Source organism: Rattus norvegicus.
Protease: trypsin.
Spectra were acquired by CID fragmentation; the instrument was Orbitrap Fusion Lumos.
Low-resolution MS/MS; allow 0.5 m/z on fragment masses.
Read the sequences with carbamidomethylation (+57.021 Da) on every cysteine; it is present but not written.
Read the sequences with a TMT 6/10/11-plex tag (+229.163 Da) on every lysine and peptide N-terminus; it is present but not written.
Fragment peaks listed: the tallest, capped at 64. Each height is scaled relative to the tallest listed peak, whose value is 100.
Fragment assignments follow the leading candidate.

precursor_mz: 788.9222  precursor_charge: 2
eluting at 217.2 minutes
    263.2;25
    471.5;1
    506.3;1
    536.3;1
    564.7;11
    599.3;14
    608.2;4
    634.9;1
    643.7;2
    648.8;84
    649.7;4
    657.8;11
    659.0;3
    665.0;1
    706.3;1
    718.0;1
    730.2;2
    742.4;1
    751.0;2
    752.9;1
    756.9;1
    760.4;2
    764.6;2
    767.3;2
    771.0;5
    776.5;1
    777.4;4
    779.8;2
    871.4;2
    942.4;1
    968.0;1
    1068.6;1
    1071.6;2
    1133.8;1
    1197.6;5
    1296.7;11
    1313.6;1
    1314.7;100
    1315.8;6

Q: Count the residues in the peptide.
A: 13 residues long.

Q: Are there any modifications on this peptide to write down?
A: No reportable modification.

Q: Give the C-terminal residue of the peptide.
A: Phenylalanine, symbol F.

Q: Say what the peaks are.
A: y2 +PF (263.2); b11 (1314.7); b10-H2O (1197.6); b11-H2O (1296.7); parent-H2O 2+ (779.8); b11 iso1 (1315.8)

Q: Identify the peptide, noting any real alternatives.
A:
  QISLAEAEGSVPF, firm, 99%

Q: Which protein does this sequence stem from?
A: Cysteine sulfinic acid decarboxylase (Csad, Q64611), residues 227 to 239.

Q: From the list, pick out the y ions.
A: y2.

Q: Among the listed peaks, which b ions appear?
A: b11.